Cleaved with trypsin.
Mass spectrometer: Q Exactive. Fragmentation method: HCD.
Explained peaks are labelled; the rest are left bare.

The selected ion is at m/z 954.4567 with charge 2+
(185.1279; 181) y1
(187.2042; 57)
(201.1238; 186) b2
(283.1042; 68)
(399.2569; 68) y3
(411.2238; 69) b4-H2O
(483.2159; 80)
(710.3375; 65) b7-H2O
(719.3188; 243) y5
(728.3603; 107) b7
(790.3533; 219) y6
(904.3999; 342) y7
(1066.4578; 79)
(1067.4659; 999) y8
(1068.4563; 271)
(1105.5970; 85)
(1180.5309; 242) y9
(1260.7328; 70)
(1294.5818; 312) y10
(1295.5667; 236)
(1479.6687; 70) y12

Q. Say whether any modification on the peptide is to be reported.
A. Yes. Modification entry: carbamidomethylation on C12, carbamidomethylation on C13 and a heavy SILAC label on R16.

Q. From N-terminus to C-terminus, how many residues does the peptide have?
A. It has 16 residues.

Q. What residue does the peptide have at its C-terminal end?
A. Arginine (R)

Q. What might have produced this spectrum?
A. LSLDGQNIYNAC[+57.0215]C[+57.0215]TLR[+10.0083], 99%

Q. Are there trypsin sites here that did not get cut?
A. No missed cleavages.

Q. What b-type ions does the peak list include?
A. b2 and b7.

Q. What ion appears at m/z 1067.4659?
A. Peak at m/z 1067.4659, assigned y8: the last 8 residues (YNACCTLR), charge 1+.